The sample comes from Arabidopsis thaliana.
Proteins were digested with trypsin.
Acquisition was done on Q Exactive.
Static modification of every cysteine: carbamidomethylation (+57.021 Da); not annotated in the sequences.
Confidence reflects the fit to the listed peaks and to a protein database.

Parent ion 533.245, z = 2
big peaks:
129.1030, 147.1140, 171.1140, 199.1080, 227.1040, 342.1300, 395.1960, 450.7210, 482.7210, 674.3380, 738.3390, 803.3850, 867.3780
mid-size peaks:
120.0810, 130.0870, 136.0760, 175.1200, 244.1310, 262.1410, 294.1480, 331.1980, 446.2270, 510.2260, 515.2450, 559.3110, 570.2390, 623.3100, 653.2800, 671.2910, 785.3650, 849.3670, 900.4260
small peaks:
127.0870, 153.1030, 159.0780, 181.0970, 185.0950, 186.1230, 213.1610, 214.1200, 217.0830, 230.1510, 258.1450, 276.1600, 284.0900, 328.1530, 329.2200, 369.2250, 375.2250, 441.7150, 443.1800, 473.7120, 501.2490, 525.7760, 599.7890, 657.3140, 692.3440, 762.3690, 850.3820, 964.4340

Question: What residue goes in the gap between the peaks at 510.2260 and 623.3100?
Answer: Observed difference: 113.0840. Matching residue: leucine or isoleucine (L/I). Residue mass: 113.0841.

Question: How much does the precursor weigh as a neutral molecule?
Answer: 1064.475 Da. Working: subtract the proton mass 1.00728 from the m/z, then multiply by 2.

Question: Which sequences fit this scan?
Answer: TPEDLDTM(+15.99)K
Confidence: firm

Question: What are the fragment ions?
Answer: 129.10 y1-H2O, 130.09 y1-NH3, 147.11 y1, 171.11 a2, 181.10 b2-H2O, 199.11 b2, 217.08 int DT, 227.10 int PE, 230.15 y2-CH4SO, 294.15 y2, 328.15 b3, 331.20 y3-CH4SO, 342.13 int PED, 395.20 y3, 443.18 b4, 446.23 y4-CH4SO, 450.72 y8-CH4SO^2, 473.71 y8-H2O^2, 482.72 y8^2, 501.25 p-CH4SO^2, 510.23 y4, 559.31 y5-CH4SO, 623.31 y5, 653.28 b6-H2O, 671.29 b6, 674.34 y6-CH4SO, 738.34 y6, 803.39 y7-CH4SO, 849.37 y7-H2O, 867.38 y7, 964.43 y8

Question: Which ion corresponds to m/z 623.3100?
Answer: The m/z 623.3100 peak is y5, meaning the last 5 residues (LDTMK), charge 1+.

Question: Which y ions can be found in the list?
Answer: y1, y2, y3, y4, y5, y6, y7 and y8.

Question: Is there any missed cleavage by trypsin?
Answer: No site was missed.